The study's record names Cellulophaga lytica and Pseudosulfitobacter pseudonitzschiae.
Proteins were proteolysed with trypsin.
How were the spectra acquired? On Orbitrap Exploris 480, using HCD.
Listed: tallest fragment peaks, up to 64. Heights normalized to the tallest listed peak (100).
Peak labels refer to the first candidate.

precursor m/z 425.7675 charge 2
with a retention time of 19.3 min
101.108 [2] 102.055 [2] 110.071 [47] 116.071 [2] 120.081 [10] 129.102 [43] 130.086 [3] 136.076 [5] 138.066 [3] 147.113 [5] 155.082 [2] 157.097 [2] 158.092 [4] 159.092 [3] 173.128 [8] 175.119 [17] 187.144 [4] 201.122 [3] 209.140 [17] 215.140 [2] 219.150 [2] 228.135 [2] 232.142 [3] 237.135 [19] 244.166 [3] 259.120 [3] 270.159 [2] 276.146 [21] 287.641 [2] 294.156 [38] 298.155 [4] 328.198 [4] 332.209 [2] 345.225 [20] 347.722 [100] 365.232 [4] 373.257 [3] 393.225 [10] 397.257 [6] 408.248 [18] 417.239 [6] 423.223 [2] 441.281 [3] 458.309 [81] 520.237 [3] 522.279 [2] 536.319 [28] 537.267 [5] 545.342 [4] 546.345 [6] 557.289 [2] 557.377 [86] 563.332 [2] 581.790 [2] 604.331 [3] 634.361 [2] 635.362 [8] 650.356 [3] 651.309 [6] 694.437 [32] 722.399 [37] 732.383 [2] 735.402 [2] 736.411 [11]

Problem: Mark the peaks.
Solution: Imm-H = 110.071; a2 = 129.102; b2 = 157.097; y1-NH3 = 158.092; y1 = 175.119; VH-CO internal = 209.140; VH internal = 237.135; b3-H2O = 276.146; b3 = 294.156; y3-NH3 = 328.198; y3 = 345.225; y6++ = 347.722; a4 = 365.232; b4 = 393.225; y7++ = 397.257; y4-NH3 = 441.281; y4 = 458.309; y5 = 557.377; b6 = 563.332; y6 = 694.437

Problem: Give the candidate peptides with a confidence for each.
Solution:
  GVHVLGIR [0.99]

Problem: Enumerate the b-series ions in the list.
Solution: b2, b3, b4 and b6.

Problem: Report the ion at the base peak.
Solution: At m/z 347.722: y6++, corresponding to the last 6 residues (HVLGIR), charge 2+.

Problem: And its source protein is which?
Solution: D-3-phosphoglycerate dehydrogenase (Celly_0320, F0RHP6, Cellulophaga lytica), residues 275 to 282.